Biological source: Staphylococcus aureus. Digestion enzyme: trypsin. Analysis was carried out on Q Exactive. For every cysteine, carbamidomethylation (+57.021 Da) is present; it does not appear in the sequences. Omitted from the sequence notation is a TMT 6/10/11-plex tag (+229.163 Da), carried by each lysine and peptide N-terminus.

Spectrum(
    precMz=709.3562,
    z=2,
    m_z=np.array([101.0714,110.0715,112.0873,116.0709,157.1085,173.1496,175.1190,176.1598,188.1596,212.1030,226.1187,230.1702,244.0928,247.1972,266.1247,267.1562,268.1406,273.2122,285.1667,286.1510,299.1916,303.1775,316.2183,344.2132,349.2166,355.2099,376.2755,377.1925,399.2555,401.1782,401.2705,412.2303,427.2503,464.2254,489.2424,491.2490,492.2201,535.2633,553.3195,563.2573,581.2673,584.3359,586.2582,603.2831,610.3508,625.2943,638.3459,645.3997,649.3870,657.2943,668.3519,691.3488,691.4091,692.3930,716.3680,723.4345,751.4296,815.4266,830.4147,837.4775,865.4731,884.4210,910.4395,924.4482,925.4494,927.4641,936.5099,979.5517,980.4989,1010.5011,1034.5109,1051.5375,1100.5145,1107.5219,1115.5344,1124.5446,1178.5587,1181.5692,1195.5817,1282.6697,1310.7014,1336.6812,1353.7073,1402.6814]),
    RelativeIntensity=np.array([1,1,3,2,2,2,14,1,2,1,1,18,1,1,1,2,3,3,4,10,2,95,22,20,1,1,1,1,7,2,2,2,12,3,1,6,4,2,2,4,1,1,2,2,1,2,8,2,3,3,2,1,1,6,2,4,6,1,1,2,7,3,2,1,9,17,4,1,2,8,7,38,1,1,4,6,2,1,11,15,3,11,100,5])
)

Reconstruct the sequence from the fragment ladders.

Precursor m/z 709.3562, charge 2+, neutral mass 1416.698 Da.

y-ion ladder, read starting at the C-terminus, from H2O plus a proton (19.018):
y1 175.1190: +156.1012 = R
y2 303.1775: +128.0585 = Q
y ion 489.2424: +186.0649 = tentatively W, or A + D, or E + G, order unknown
y ion 603.2831: +114.0407 = N
y ion 716.3680: +113.0849 = L/I
y ion 830.4147: +114.0467 = N
y ion 927.4641: +97.0494 = P
Delta mass, final y ion to intact peptide (MH+): 490.24 = tentatively C(+57.02) + T, or M(+15.99) + N, after taking off the terminal +229.16, order unknown

For the b series, read from the N-terminus and start from a proton (1.007):
b1 344.2132: +343.2059 = N with the terminal +229.16
b2 491.2490: +147.0358 = M(+15.99)
b ion 815.4266: +324.1776 = residues not identified by this step
b ion 1115.5344: +300.1078 = tentatively H + Y, or N + W, order unknown
What remains between the final b ion and the whole peptide (MH+, less water)? 284.16 = tentatively Q + R, order unknown

Result: NM[Oxidation]PNLN{186.0649}QR, incomplete where a mass is shown. I and L are not distinguished.

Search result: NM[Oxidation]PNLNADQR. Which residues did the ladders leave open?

186.0649 Da is AD, whose residues add up to 186.064.
The peptide's calculated mass is 1416.698 Da.

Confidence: 99%
Marked peaks: 101.0714 is imm. Q, 112.0873 is imm. R-NH3, 157.1085 is y(1)-H2O, 175.1190 is y(1), 230.1702 is tag ion, 285.1667 is y(2)-H2O, 286.1510 is y(2)-NH3, 303.1775 is y(2), 316.2183 is a(1), 344.2132 is b(1), 401.1782 is y(3)-NH3, 427.2503 is b(2)-CH4SO, 489.2424 is y(4), 491.2490 is b(2), 586.2582 is y(5)-NH3, 603.2831 is y(5), 625.2943 is int PNLNAD, 638.3459 is b(4)-CH4SO, 716.3680 is y(6), 751.4296 is b(5)-CH4SO, 815.4266 is b(5), 830.4147 is y(7), 865.4731 is b(6)-CH4SO, 910.4395 is y(8)-NH3, 927.4641 is y(8), 936.5099 is b(7)-CH4SO, 1010.5011 is y(9)-CH4SO, 1051.5375 is b(8)-CH4SO, 1115.5344 is b(8)